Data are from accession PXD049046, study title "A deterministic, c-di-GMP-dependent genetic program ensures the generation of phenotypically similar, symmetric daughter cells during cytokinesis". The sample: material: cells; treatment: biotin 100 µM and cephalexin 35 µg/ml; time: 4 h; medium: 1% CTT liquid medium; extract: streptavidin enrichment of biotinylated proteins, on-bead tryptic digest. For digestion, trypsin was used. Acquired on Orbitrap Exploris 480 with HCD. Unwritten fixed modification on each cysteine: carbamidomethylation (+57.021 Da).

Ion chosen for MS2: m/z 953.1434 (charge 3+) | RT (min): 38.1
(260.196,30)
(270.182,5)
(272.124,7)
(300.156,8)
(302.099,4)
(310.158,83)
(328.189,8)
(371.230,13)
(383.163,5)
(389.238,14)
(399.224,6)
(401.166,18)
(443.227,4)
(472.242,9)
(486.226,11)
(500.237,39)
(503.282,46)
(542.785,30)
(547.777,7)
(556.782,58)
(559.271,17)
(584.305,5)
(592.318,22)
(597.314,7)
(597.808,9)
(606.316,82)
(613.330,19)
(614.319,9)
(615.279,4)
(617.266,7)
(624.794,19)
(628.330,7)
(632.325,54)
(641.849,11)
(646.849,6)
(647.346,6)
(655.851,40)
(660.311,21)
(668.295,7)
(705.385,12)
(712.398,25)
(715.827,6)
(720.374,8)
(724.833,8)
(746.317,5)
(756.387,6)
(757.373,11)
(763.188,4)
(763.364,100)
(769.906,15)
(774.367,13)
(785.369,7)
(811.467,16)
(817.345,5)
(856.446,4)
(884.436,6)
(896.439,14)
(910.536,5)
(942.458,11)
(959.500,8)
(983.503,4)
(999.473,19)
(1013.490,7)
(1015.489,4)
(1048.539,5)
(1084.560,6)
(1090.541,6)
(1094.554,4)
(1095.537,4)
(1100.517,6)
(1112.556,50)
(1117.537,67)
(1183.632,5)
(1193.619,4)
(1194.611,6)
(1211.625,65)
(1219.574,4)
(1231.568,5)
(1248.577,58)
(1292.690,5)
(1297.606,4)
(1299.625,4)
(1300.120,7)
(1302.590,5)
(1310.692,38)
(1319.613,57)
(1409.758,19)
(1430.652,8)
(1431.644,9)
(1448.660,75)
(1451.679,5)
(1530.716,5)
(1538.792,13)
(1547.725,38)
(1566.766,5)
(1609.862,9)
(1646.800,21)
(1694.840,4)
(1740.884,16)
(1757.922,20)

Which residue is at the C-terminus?
Residue: lysine (K).

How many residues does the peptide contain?
A total of 24 residues.

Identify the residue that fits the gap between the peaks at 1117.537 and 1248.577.
A residue mass of 131.040, that of methionine (M), matches the observed gap of 131.040.

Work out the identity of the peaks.
260.196,y2
389.238,y3
503.282,y4
632.325,y5
763.364,y6
1117.537,y7
559.271,y7++
1248.577,y8
624.794,y8++
1319.613,y9
660.311,y9++
1448.660,y10
724.833,y10++
1547.725,y11
774.367,y11++
1646.800,y12
272.124,b3
401.166,b4
500.237,b5
628.330,b6
757.373,b7
942.458,b9
999.473,b10
1112.556,b11
556.782,b11++
1211.625,b12
606.316,b12++
1310.692,b13
655.851,b13++
1409.758,b14
705.385,b14++
1538.792,b15
769.906,b15++
1740.884,b17
1299.625,b22++
371.230,y3-H2O
614.319,y5-H2O
1100.517,y7-NH3
1302.590,y9-NH3
1430.652,y10-H2O
715.827,y10-H2O++
1094.554,b11-H2O
1095.537,b11-NH3
547.777,b11-H2O++
1193.619,b12-H2O
597.314,b12-H2O++
597.808,b12-NH3++
1292.690,b13-H2O
646.849,b13-H2O++
472.242,a5
1084.560,a11
1183.632,a12
270.182,internal-GLV
300.156,internal-VEA
302.099,internal-GDE
328.189,internal-VVE
399.224,internal-VVEA
443.227,internal-KEGQ
647.346,b13-H2O++ isotope
1300.120,b22++ isotope
1431.644,y10-H2O isotope

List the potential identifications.
1) VGDEVKEGQGLVVVEAMK(bio)MENELK (confidence 0.90)